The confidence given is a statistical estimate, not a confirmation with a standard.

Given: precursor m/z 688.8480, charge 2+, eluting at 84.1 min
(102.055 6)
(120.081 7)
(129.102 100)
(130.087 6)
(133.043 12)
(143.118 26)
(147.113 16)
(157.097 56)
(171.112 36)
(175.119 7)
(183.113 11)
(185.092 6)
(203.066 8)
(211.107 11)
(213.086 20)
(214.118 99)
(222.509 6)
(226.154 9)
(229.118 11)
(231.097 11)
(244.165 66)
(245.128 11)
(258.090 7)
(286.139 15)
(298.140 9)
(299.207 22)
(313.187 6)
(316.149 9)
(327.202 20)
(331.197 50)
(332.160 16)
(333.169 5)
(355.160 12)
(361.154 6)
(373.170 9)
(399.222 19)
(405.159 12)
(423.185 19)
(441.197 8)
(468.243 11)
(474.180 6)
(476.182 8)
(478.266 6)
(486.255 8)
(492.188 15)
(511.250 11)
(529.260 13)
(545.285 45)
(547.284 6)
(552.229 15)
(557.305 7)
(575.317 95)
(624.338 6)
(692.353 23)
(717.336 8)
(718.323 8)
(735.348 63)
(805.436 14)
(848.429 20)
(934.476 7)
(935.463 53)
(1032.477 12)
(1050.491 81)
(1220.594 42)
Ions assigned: 147.113 [y1 +K] | 244.165 [y2 +P] | 331.197 [y3 +S] | 478.266 [y4 +F] | 575.317 [y5 +P] | 735.348 [y6 +C(+57.02)] | 848.429 [y7 +L] | 935.463 [y8 +S] | 1050.491 [y9 +D] | 1220.594 [y11 +GL] | 157.097 [b1 +(+43.01)-L] | 214.118 [b2 +G] | 327.202 [b3 +L] | 529.260 [b5 +DS] | 130.087 [y1-NH3] | 226.154 [y2-H2O] | 313.187 [y3-H2O] | 557.305 [y5-H2O] | 717.336 [y6-H2O] | 718.323 [y6-NH3] | 1032.477 [y9-H2O] | 511.250 [b5-H2O] | 624.338 [b6-H2O] | 129.102 [a1] | 299.207 [a3] | 143.118 [int. GL-CO] | 171.112 [int. GL] | 185.092 [int. SP] | 203.066 [int. DS] | 229.118 [int. LD] | 245.128 [int. PF] | 258.090 [int. C(+57.02)P] | 286.139 [int. GLD] | 298.140 [int. LDS-H2O] | 316.149 [int. LDS] | 332.160 [int. PFS] | 361.154 [int. SLC(+57.02)] | 373.170 [int. GLDS] | 405.159 [int. C(+57.02)PF] | 476.182 [int. DSLC(+57.02)] | 492.188 [int. C(+57.02)PFS] | 120.081 [imm F] | 133.043 [imm C(cam)]
Peptide candidates:
  (+43.01)-LGLDSLC(+57.02)PFSPK (secure, 99%)
Mods: carbamylation on the N-terminus and carbamidomethylation on C7 | Chemical formula: C61H97N15O19S | Monoisotopic mass: 1375.6806 Da | Bonds covered: 11 of 11 | Protein: Formimidoyltransferase-cyclodeaminase (FTCD, O95954) | Residues: 307-318 | Protein's organism: Homo sapiens | Observed mass: 1375.681 Da

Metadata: Source organism: Homo sapiens. Sample details: material: liver tissue; method: LC-MS/MS, Q Exactive HF. Digestion of the proteins employed trypsin. Fragmentation was carried out by HCD.